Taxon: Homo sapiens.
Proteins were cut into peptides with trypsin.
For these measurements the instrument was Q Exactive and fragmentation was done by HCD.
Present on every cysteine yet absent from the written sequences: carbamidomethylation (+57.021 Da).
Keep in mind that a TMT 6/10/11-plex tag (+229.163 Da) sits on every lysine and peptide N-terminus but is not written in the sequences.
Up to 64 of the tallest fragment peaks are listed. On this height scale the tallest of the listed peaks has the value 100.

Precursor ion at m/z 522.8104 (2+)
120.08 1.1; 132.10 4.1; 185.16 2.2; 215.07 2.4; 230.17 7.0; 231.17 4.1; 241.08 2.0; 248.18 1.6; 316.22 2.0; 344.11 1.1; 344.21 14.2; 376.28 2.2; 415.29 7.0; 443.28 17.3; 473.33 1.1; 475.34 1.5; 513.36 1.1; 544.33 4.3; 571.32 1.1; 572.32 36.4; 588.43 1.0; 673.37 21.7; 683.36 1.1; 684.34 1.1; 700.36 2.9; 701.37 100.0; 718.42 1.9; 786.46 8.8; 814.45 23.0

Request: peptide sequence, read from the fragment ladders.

Precursor at m/z 522.8104 and 2+, hence neutral mass 1043.606 Da.

Here is the b series, read from the N-terminus and starting from a proton (1.007):
b1 344.21: +343.20 = N with the terminal +229.16
b2 443.28: +99.07 = V
b3 572.32: +129.04 = E
b4 701.37: +129.05 = E
b5 814.45: +113.08 = L/I
Interval from the last b ion to the full peptide (MH+ less H2O): 212.15 = possibly L/I + V

The steps fix NVEEL[212.15 Da], where a mass stands for residues that they leave open. I and L are not distinguished.

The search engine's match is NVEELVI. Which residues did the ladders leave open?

VI accounts for the 212.15 gap (calc. 212.152).
The whole peptide comes to 1043.607 Da, against 1043.606 measured.

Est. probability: 95%
Assignments:
b4: 701.37
b3: 572.32
b5: 814.45
a4: 673.37
b2: 443.28
b1: 344.21
a5: 786.46
tag ion: 230.17
a2: 415.29
a3: 544.33
y1: 132.10
y2: 231.17
a1: 316.22
b4-NH3: 684.34
b4-H2O: 683.36